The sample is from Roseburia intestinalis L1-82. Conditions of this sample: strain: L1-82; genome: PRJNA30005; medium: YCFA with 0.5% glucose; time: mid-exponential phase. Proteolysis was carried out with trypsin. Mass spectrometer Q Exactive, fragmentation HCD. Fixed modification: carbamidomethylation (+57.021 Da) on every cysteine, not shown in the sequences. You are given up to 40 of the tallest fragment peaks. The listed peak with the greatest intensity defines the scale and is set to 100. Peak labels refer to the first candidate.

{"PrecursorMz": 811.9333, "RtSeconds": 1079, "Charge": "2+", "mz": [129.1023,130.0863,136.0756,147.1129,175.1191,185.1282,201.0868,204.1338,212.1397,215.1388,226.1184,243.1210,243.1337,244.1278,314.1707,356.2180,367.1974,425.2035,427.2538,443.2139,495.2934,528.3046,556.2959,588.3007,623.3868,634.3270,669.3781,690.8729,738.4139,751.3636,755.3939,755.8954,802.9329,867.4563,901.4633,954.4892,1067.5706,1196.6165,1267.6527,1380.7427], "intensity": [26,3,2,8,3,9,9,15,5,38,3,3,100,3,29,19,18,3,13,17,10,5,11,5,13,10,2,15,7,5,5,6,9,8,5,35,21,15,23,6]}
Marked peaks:
y1 147.1129
y2 204.1338
y3 367.1974
y4 495.2934
y5 623.3868
y6 738.4139
y7 867.4563
y8 954.4892
y9 1067.5706
y10 1196.6165
y11 1267.6527
y11^2 634.3270
y12 1380.7427
y12^2 690.8729
y13^2 755.3939
b2 243.1337
b3 356.2180
b4 427.2538
b5 556.2959
b6 669.3781
y1-18 129.1023
y1-17 130.0863
a2 215.1388
a5 528.3046
prec-18^2 802.9329
int(IA) 185.1282
int(AE) 201.0868
int(DK) 244.1278
int(EIA) 314.1707
int(EIAE) 443.2139
imm. Y 136.0756
y13^2+i 755.8954
Best hit: IEIAEISEDKKYGK - 99%
Molecular formula: C72H119N17O25
Precursor error: -2.6 ppm
Intensity explained: 94%
Cleavages seen: 13 of 13
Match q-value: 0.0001
Source protein: DNA-directed RNA polymerase subunit alpha (rpoA, C7GCX5)
Residues: 9-22
Species: Roseburia intestinalis
Neutral mass: 1621.852 Da